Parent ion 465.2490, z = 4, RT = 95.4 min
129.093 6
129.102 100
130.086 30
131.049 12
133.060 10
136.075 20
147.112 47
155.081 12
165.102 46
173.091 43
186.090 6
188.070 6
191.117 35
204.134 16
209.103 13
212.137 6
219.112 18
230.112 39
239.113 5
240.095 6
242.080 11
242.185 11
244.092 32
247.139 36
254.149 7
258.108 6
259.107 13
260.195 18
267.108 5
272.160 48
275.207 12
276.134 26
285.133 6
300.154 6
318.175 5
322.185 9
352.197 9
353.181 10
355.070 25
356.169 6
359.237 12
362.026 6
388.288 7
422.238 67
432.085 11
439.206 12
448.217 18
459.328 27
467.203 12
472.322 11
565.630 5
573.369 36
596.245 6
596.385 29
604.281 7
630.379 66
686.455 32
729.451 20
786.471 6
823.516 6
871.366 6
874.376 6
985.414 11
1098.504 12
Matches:
* FQAFHEFQNLHALKK [confident]
PTMs: none
Monoisotopic mass: 1856.9686 Da
Precursor mass error: -0.9 ppm
Intensity explained: 24%
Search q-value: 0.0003
Source protein: Glycogen [starch] synthase isoform 2 (GSY2, P27472)
Residues: 276-290
Protein's organism: Saccharomyces cerevisiae
Precursor neutral mass: 1856.967 Da
Order taken from the database: F1-Q2, A3-Q8, N9-L10
Explained peaks: 129.102 y1-H2O, 130.086 y1-NH3, 147.112 y1, 259.107 b2-NH3, 275.207 y2, 276.134 b2, 388.288 y3, 459.328 y4, 596.385 y5, 823.516 y7

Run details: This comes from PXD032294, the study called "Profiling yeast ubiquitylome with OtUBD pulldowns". Sample origin: Saccharomyces cerevisiae. Experimental condition: material: whole cell lysate, affinity pulldown eluate; medium: YPD; time: mid-exponential phase. Protease: trypsin. Which instrument? Q Exactive.